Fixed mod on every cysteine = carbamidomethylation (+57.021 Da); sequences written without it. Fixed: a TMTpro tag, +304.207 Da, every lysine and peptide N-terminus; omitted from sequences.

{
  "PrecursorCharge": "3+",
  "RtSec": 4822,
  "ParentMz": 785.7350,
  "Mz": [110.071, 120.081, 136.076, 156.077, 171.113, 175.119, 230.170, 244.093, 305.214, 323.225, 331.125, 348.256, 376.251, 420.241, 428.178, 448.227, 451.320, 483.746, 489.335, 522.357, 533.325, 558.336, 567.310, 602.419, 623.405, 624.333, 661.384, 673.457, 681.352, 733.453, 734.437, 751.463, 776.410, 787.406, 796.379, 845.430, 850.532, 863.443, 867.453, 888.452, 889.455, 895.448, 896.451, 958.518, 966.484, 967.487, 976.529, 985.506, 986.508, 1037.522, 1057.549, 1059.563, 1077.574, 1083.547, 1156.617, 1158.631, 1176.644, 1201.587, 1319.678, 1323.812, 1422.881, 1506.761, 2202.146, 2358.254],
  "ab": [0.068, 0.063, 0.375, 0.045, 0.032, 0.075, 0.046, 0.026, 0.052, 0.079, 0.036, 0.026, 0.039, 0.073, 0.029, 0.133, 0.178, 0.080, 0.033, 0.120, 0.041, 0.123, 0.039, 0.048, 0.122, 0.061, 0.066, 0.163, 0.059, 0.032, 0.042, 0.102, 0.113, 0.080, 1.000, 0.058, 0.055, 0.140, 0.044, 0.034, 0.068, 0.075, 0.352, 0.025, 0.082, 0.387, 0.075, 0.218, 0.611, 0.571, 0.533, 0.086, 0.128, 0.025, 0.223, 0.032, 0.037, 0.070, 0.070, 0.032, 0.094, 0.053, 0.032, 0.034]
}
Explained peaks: y1 +R 175.119, y5 558.336, y7 +ND 787.406, y8 +T 888.452, y9 +P 985.506, b1 +D 420.241, b2 +F 567.310, b3 +G 624.333, b4 +G 681.352, b5 +D 796.379, b6 +V 895.448, b7 +A 966.484, b8 +A 1037.522, y9-18 967.487, a6 867.453, internal-VA 171.113, internal-TND 331.125, internal-PTND 428.178, F immonium 120.081, Y immonium 136.076, cleaved tag 305.214
Putative peptide: DFGGDVAAYVAPTNDLNGVR
Confidence in the match: almost certain, 99%
Elemental formula: C97[13C]7H160N26[15N]2O34
Theoretical neutral mass: 2354.1827 Da
Precursor mass error: +0.2 ppm
Bond coverage: 13 of 19
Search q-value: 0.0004
Precursor neutral mass: 2354.183 Da
Looks chimeric with: DIQDSLTVSNEVQTAK/3 at m/z 786.10, with y1 451.320, y2 522.357, b2 533.325, y3 623.405, b3 661.384, y4 751.463, b4 776.410, y5 850.532, b5 863.443, b6 976.529, b7 1077.574, b8 1176.644, b11 1506.761

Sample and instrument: The sample comes from Rattus norvegicus. Recorded for this sample: material: hippocampus; time: young adult (8 weeks old at start); tmt mix: ethanol gavage and water gavage rats; fraction: 19. The proteins were cleaved with trypsin. The spectra were recorded on Q Exactive HF.